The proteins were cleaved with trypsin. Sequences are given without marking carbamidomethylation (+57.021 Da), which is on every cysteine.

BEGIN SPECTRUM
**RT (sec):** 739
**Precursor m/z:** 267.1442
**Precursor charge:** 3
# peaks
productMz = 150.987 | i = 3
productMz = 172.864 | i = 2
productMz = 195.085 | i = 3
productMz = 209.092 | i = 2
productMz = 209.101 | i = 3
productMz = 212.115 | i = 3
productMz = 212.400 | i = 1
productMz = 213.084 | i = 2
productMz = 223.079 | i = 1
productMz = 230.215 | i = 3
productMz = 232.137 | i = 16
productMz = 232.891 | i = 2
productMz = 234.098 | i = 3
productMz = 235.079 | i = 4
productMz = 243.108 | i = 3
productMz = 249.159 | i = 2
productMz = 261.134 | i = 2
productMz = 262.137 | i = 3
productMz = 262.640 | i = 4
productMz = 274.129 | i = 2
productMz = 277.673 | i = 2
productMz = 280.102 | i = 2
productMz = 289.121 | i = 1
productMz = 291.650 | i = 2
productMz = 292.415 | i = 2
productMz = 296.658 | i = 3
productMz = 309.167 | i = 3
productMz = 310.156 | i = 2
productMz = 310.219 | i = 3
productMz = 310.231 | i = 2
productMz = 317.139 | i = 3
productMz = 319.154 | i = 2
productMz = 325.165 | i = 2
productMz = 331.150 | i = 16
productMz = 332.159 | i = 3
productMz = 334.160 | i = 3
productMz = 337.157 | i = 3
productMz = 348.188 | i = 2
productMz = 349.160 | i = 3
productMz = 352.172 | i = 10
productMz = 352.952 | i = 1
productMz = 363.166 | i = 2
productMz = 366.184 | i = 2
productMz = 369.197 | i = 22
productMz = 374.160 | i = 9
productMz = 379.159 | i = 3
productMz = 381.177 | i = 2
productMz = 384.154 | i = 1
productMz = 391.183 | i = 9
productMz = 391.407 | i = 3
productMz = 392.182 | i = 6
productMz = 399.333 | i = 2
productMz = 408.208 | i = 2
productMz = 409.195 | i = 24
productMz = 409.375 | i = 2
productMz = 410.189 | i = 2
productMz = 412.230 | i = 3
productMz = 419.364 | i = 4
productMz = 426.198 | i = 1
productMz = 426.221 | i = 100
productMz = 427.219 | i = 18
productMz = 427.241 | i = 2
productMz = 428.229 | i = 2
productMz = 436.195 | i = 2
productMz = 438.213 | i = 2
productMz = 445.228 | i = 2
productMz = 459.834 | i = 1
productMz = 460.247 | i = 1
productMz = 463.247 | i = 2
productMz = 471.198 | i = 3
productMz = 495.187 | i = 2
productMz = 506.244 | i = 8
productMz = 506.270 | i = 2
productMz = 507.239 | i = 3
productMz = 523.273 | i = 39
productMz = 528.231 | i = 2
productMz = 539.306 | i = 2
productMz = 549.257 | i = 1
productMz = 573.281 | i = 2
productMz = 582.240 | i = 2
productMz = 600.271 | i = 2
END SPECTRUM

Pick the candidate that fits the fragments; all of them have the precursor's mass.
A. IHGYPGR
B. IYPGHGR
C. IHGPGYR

Answer: B, IYPGHGR.

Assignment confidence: 0.95
Matched peaks: 232.14: y2 +GR, 369.20: y3 +H, 426.22: y4 +G, 523.27: y5 +P, 262.14: y5²⁺, 352.17: y3-NH3, 408.21: y4-H2O, 409.20: y4-NH3, 506.24: y5-NH3, 249.16: a2, 195.09: int(GH), 349.16: int(PGHG)